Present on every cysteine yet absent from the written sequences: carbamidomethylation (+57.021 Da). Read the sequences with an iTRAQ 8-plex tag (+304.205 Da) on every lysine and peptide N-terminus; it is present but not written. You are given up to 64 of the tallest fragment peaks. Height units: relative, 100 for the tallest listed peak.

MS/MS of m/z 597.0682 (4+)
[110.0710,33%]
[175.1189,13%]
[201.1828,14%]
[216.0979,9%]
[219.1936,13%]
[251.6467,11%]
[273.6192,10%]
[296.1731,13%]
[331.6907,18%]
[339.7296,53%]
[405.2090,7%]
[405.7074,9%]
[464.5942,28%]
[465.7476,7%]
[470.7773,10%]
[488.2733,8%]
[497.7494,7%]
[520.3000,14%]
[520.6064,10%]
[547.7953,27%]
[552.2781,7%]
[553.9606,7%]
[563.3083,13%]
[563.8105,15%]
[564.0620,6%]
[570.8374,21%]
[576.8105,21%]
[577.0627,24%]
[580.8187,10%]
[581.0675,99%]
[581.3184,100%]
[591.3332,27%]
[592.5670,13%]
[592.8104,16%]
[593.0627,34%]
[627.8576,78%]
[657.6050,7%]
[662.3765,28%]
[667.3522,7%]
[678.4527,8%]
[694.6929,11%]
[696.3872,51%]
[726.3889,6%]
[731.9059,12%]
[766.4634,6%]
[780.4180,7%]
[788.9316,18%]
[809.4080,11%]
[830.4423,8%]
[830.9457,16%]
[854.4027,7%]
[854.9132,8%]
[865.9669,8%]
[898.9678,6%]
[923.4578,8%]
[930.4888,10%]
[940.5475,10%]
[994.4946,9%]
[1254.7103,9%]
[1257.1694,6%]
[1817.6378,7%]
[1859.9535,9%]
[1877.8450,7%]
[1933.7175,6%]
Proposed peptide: SQAAM(+15.99)NAHNTVFDAKR, confident, 99%
Modified residues: oxidation on M5
Chemical formula: C87[13C]14H165N31[15N]2O31S
Theoretical neutral mass: 2384.2480 Da
Share of listed intensity explained: 68%
Cleavages seen: 11 of 15
Observed mass: 2384.244 Da
Fragment ions:
581.3184	parent-CH4SO++++ 13C
581.0675	parent-CH4SO++++
627.8576	y8++
339.7296	y3++
696.3872	y9++
593.0627	parent-NH3++++ 13C
110.0710	H immonium
464.5942	y9+++
662.3765	b4
591.3332	b3
570.8374	y7++
788.9316	y11++
592.8104	parent-NH3++++
520.3000	b2
175.1189	y1
592.5670	parent-H2O++++
731.9059	y10++
809.4080	b5
930.4888	b7-CH4SO
470.7773	y5++
940.5475	y5
994.4946	b7
1254.7103	y8
216.0979	int. NT
854.9132	b13++ 13C
678.4527	y3
923.4578	b6
488.2733	y10+++
854.4027	b13++
780.4180	y11-NH3++

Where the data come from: Species of origin: Phaeodactylum tricornutum. The measurements were made on LTQ Orbitrap Velos.